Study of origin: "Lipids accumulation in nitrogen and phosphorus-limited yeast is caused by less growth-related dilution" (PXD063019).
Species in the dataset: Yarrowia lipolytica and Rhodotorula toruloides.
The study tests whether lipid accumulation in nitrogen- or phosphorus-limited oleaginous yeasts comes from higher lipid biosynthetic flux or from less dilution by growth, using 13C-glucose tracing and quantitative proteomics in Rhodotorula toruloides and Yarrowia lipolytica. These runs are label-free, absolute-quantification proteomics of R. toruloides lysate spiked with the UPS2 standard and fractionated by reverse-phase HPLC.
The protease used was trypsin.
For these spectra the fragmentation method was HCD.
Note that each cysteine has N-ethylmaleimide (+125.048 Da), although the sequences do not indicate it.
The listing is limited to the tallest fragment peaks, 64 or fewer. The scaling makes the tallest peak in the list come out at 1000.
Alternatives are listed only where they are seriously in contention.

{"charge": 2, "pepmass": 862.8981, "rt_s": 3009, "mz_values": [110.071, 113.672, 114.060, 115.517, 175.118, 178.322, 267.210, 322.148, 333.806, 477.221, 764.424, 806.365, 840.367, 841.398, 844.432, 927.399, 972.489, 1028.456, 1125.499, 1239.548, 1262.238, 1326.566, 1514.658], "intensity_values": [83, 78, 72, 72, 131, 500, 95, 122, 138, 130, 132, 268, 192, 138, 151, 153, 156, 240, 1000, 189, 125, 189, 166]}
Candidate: LPSTSNPTSFTDMNGR (confidence 99%)
Elemental formula: C71H113N21O27S; Theoretical neutral mass: 1723.7835 Da; Precursor neutral mass: 1723.782 Da
Fragment annotation: 175.118 (y(1)), 477.221 (y(4)), 840.367 (y(7)), 927.399 (y(8)), 1028.456 (y(9)), 1125.499 (y(10)), 1239.548 (y(11)), 1326.566 (y(12)), 1514.658 (y(14)), 806.365 (y(15)++)